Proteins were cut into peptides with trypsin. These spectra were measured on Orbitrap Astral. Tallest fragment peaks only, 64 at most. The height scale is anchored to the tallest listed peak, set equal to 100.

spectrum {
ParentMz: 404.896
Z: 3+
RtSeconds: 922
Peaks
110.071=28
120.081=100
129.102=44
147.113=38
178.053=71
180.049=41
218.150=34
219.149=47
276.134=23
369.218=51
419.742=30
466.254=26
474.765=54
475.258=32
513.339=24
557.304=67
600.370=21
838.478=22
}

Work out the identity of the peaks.
147.113 [y1], 218.150 [y2], 513.339 [y5], 600.370 [y6], 369.218 [y7++], 838.478 [y8], 419.742 [y8++], 557.304 [y10++], 129.102 [y1-H2O], 474.765 [y9-H2O++], 475.258 [y9-NH3++], 219.149 [a2], 276.134 [internal FQ], 110.071 [imm H], 120.081 [imm F]

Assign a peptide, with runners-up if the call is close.
VFQTHSPVVAK
Confidence in the match: 0.99
Other candidates: none close